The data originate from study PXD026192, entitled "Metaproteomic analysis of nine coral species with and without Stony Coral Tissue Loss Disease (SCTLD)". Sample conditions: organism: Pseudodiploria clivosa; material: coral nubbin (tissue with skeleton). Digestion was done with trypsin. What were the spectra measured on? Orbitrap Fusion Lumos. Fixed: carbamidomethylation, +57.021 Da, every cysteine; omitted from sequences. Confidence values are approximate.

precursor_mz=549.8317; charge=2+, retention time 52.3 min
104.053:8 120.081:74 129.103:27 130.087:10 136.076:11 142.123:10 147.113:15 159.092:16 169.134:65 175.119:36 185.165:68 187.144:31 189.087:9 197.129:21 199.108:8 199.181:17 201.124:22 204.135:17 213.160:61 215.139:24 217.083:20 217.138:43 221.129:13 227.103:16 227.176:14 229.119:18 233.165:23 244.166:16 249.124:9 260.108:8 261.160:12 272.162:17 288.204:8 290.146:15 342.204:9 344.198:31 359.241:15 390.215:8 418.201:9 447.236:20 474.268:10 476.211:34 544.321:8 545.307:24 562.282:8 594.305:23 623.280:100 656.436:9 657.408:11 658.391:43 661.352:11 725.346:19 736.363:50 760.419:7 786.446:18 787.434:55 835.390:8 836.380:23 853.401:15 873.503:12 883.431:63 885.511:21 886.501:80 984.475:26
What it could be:
* VLVELAN[Deamidated]ALR: 0.99
Mods: deamidation on N7; Elemental formula: C49H87N13O15; Precursor mass error: +4.0 ppm; Matched intensity: 26%; Backbone bonds with an ion: 8 of 9; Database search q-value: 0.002; Precursor neutral mass: 1097.649 Da; Residues the ladder does not order: V1-L2
Annotated peaks:
104.053 8 unknown
120.081 74 unknown
129.103 27 unknown
130.087 10 unknown
136.076 11 unknown
142.123 10 unknown
147.113 15 unknown
159.092 16 unknown
169.134 65 unknown
175.119 36 y1
185.165 68 a2
187.144 31 unknown
189.087 9 unknown
197.129 21 unknown
199.108 8 unknown
199.181 17 unknown
201.124 22 unknown
204.135 17 unknown
213.160 61 b2
215.139 24 unknown
217.083 20 unknown
217.138 43 unknown
221.129 13 unknown
227.103 16 unknown
227.176 14 unknown
229.119 18 unknown
233.165 23 unknown
244.166 16 unknown
249.124 9 unknown
260.108 8 unknown
261.160 12 unknown
272.162 17 unknown
288.204 8 y2
290.146 15 unknown
342.204 9 int(LVE)
344.198 31 unknown
359.241 15 y3
390.215 8 unknown
418.201 9 unknown
447.236 20 unknown
474.268 10 y4
476.211 34 unknown
544.321 8 unknown
545.307 24 y5
562.282 8 unknown
594.305 23 unknown
623.280 100 unknown
656.436 9 unknown
657.408 11 unknown
658.391 43 y6
661.352 11 unknown
725.346 19 unknown
736.363 50 unknown
760.419 7 unknown
786.446 18 unknown
787.434 55 y7
835.390 8 unknown
836.380 23 unknown
853.401 15 unknown
873.503 12 unknown
883.431 63 unknown
885.511 21 unknown
886.501 80 y8
984.475 26 unknown